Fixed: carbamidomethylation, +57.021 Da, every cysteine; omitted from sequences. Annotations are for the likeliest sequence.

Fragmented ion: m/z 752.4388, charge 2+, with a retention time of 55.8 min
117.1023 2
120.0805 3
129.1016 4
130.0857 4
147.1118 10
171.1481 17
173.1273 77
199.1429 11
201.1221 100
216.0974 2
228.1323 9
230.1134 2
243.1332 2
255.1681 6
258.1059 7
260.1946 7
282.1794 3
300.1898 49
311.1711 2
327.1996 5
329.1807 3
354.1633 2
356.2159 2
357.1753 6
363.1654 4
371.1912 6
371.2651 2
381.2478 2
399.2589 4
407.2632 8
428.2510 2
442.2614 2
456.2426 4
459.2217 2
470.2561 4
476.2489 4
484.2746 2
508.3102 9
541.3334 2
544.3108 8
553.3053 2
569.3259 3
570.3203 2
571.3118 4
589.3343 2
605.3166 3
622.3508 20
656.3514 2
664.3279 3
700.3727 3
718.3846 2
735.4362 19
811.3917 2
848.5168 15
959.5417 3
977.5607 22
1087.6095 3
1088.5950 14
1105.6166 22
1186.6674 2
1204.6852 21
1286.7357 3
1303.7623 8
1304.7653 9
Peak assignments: 147.1118 = y1 +K; 260.1946 = y2 +I; 407.2632 = y3 +F; 508.3102 = y4 +T; 622.3508 = y5 +N; 735.4362 = y6 +I; 848.5168 = y7 +L; 977.5607 = y8 +E; 1105.6166 = y9 +Q; 1204.6852 = y10 +V; 1303.7623 = y11 +V; 201.1221 = b2 +TV; 300.1898 = b3 +V; 399.2589 = b4 +V; 656.3514 = b6 +QE; 129.1016 = y1-18; 130.0857 = y1-17; 959.5417 = y8-18; 1087.6095 = y9-18; 1088.5950 = y9-17; 544.3108 = y9-18(2+); 1186.6674 = y10-18; 1286.7357 = y11-17; 282.1794 = b3-18; 381.2478 = b4-18; 173.1273 = a2; 371.2651 = a4; 171.1481 = int VV-28; 199.1429 = int VV; 216.0974 = int NT; 228.1323 = int VQ; 230.1134 = int QE-28; 243.1332 = int EL; 258.1059 = int QE; 311.1711 = int INT-18; 327.1996 = int VVQ; 329.1807 = int INT; 356.2159 = int ELI; 357.1753 = int VQE; 363.1654 = int NTF; 371.1912 = int QEL; 442.2614 = int LINT; 456.2426 = int VVQE; 470.2561 = int VQEL; 476.2489 = int INTF; 484.2746 = int QELI; 120.0805 = immonium F; 1304.7653 = y11 M+1
Match: TVVVQELINTFIK
Estimated probability: 0.99
Calculated mass: 1502.8708 Da; Mass error: -5.2 ppm; Backbone bonds with an ion: 11 of 12; Observed mass: 1502.863 Da; Order not shown by the fragments: T1-V2

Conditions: For digestion, trypsin was used. MS instrument: Orbitrap Exploris 480 | fragmentation: HCD.